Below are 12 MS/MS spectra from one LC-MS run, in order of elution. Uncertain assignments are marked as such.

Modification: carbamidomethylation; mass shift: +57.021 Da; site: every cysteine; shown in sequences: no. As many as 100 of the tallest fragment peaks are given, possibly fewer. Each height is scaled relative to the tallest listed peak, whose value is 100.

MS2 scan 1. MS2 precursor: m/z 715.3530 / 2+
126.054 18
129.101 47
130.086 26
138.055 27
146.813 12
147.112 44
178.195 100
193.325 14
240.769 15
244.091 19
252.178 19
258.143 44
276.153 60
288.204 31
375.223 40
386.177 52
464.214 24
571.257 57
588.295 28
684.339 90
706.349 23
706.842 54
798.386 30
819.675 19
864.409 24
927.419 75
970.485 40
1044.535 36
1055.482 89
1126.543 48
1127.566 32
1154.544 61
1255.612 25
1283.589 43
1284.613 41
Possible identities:
1. RGGDGQINEQVEK | 99%
Monoisotopic mass: 1428.6957 Da
Cleavages seen: 8 of 12
Protein: Peroxisomal membrane protein PEX14 (PEX14, O75381)
Position in protein: 351-363
Organism: Homo sapiens
Neutral mass: 1428.691 Da
What each peak is: y1-18 (129.101) | y1-17 (130.086) | y1 (147.112) | NE internal (244.091) | y2-18 (258.143) | y2 (276.153) | y3 (375.223) | b4 (386.177) | b9^2 (464.214) | b6 (571.257) | b7 (684.339) | parent-18^2 (706.349) | parent-17^2 (706.842) | b8 (798.386) | b9 (927.419) | y8-17 (970.485) | y9 (1044.535) | b10 (1055.482) | b11 (1154.544) | b12 (1283.589)

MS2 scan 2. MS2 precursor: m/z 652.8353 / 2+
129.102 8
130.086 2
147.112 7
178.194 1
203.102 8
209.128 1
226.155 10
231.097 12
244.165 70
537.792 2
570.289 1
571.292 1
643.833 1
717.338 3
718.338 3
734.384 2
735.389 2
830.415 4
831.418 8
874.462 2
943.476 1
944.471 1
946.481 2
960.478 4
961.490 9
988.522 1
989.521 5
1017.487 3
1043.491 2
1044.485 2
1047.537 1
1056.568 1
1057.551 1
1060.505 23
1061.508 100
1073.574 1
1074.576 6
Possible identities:
1. TEISFRPNDPK selected as M+1 | 90%
Monoisotopic mass: 1302.6568 Da
Cleavages seen: 4 of 10
Neutral mass: 1303.656 Da (M+1 peak)
What each peak is: y1-18 (129.102) | y1-17 (130.086) | y1 (147.112) | a2 (203.102) | y2-18 (226.155) | b2 (231.097) | y2 (244.165) | y5 (570.289) | y5+i (571.292) | b6 (734.384) | b6+i (735.389) | b9 (1060.505) | b9+i (1061.508) | y9 (1073.574) | y9+i (1074.576)

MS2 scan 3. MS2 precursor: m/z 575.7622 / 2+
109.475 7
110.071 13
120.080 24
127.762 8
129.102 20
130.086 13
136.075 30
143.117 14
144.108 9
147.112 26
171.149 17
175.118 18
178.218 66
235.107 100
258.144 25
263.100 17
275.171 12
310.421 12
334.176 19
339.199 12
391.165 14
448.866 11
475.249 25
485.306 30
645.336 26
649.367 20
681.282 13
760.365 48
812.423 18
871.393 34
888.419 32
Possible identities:
1. DFQDCPLQK | 99%
Monoisotopic mass: 1149.5125 Da
Cleavages seen: 6 of 8
Protein: Protein GPR108 (GPR108, Q9NPR9)
Position in protein: 100-108
Organism: Homo sapiens
Neutral mass: 1149.510 Da
What each peak is: F immonium (120.080) | y1-18 (129.102) | y1-17 (130.086) | y1 (147.112) | a2 (235.107) | y2-17 (258.144) | b2 (263.100) | y2 (275.171) | PLQ internal (339.199) | b3 (391.165) | y4 (485.306) | y5 (645.336) | y6 (760.365) | y7-17 (871.393) | y7 (888.419)

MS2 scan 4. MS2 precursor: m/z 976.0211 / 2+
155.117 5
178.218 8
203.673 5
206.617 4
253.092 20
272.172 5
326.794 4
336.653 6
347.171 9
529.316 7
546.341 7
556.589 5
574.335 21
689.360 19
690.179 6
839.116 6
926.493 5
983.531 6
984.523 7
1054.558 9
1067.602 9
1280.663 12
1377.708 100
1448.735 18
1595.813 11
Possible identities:
1. KVQFAPPEAGPGPSAQTIR | 90%
Monoisotopic mass: 1950.0323 Da
Cleavages seen: 7 of 18
Protein: Arrestin-C (ARR3, P36575)
Position in protein: 167-185
Organism: Homo sapiens
Neutral mass: 1950.028 Da
What each peak is: QFA internal (347.171) | a5 (546.341) | b5 (574.335) | y14^2 (689.360) | y9 (926.493) | y10 (983.531) | y11 (1054.558) | y13 (1280.663) | y14 (1377.708) | y15 (1448.735) | y16 (1595.813)

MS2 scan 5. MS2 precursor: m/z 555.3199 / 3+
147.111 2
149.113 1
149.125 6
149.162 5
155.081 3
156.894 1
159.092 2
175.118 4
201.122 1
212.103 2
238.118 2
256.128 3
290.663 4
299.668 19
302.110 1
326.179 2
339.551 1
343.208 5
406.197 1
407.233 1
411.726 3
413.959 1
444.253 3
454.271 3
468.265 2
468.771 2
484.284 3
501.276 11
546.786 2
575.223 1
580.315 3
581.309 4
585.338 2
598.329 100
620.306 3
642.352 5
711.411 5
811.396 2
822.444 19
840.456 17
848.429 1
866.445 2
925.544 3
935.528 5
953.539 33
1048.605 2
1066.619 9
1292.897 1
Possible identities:
1. KGQGLTGPTLLPGTPAR | 99%
Monoisotopic mass: 1662.9417 Da
Cleavages seen: 11 of 16
Protein: Peroxisomal bifunctional enzyme (EHHADH, Q08426)
Position in protein: 535-551
Organism: Homo sapiens
Neutral mass: 1662.938 Da
What each peak is: GP internal (155.081) | y1 (175.118) | TGP-18 internal (238.118) | TGP internal (256.128) | y6-18^2 (290.663) | y6^2 (299.668) | y3-17 (326.179) | y3 (343.208) | b9-18^2 (411.726) | y4 (444.253) | y9-18^2 (454.271) | b10-18^2 (468.265) | b10-18^2+i (468.771) | b5 (484.284) | y5 (501.276) | y6-18 (580.315) | y6-17 (581.309) | b6 (585.338) | y6 (598.329) | b7 (642.352) | y7 (711.411) | b9-18 (822.444) | b9 (840.456) | y9 (925.544) | b10-18 (935.528) | b10 (953.539) | b11-18 (1048.605) | b11 (1066.619)

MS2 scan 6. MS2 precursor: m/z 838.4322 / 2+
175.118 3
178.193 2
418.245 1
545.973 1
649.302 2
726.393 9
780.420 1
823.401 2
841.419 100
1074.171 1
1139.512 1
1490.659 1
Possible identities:
1. ASAPISQWSSSRRSR | 60%
2. something unlisted | 40%
Neutral mass: 1674.850 Da
What each peak is: y1 (175.118) | y3 (418.245) | b8-18 (823.401) | b8 (841.419)

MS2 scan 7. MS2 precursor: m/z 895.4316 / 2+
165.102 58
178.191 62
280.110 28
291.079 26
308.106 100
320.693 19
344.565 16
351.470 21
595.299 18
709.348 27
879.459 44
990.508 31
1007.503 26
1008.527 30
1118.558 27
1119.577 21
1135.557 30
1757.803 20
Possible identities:
1. FCFSIQQGLNADYVK | 90%
Monoisotopic mass: 1788.8505 Da
Cleavages seen: 6 of 14
Protein: CD99 antigen-like protein 2 (CD99L2, Q8TCZ2)
Position in protein: 213-227
Organism: Homo sapiens
Neutral mass: 1788.849 Da
What each peak is: a2 (280.110) | b2 (308.106) | y5 (595.299) | y6 (709.348) | y8 (879.459) | y9-17 (990.508) | y9 (1007.503) | y10-17 (1118.558) | y10 (1135.557)

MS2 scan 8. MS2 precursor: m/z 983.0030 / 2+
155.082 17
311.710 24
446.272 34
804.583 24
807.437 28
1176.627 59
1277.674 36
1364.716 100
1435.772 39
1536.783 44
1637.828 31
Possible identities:
1. QAGATTASTGGLAAVFDTVAR | 90%
Monoisotopic mass: 1963.9963 Da
Cleavages seen: 8 of 20
Protein: Phosphatidylinositol N-acetylglucosaminyltransferase subunit Q (PIGQ, Q9BRB3)
Position in protein: 151-171
Organism: Homo sapiens
Neutral mass: 1963.991 Da
What each peak is: y4 (446.272) | y7 (807.437) | y12 (1176.627) | y13 (1277.674) | y14 (1364.716) | y15 (1435.772) | y16 (1536.783) | y17 (1637.828)

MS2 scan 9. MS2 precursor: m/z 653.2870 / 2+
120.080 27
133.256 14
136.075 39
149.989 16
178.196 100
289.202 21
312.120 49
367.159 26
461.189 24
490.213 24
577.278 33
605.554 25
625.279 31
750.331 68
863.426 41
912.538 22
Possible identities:
1. [Gln->pyro-Glu]-QAEMLDDLMEK | 90%
Monoisotopic mass: 1304.5628 Da
Cleavages seen: 3 of 10
Protein: Adenylate kinase 2, mitochondrial (AK2, P54819)
Position in protein: 107-117
Organism: Homo sapiens
Neutral mass: 1304.559 Da
What each peak is: b3 (312.120) | y6-17^2 (367.159) | y6 (750.331) | y7 (863.426)

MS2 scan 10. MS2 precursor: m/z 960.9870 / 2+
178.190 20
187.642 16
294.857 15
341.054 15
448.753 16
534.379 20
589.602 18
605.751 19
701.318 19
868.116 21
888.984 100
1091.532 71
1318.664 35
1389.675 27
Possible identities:
1. SMISLAGGLPNPNMFPFK | 60%
2. something unlisted | 40%
Neutral mass: 1919.959 Da
What each peak is: y9 (1091.532) | y12 (1318.664) | y13 (1389.675)

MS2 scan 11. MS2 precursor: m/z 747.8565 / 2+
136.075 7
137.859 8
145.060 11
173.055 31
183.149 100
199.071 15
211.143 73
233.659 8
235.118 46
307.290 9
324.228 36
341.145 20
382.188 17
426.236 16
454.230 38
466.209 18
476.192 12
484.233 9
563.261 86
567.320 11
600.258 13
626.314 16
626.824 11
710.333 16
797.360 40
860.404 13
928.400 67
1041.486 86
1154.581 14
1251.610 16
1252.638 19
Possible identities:
1. EPNLCLVM[Oxidation]EFAR | 35%
2. EPNLLCVM[Oxidation]EFAR | 20%
3. something unlisted | 45%
Neutral mass: 1493.698 Da
What each peak is, taking the likeliest candidate: b3 (341.145) | a4 (426.236) | b4 (454.230) | y8 (1041.486) | y9 (1154.581) | y10-17 (1251.610)

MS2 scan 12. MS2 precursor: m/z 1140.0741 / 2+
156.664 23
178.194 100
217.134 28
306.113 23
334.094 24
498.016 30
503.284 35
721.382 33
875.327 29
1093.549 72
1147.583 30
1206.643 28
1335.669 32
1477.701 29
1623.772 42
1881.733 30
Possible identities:
1. EAPFVLEASEIGSDLFAGVEAK | 60%
2. something unlisted | 40%
Neutral mass: 2278.134 Da
What each peak is: y5 (503.284) | y7 (721.382) | y11 (1093.549) | y12 (1206.643) | y13 (1335.669)

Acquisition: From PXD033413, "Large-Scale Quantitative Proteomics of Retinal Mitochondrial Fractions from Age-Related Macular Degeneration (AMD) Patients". Organism of origin: Homo sapiens. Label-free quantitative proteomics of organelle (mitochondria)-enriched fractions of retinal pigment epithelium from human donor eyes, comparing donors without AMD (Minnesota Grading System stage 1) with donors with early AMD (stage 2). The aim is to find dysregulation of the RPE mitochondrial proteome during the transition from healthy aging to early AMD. The sample: material: retinal pigment epithelium, organelle-enriched fraction; clinical group: early AMD (Minnesota Grading System stage 2). The sample was digested using trypsin. Run on Orbitrap Fusion Lumos.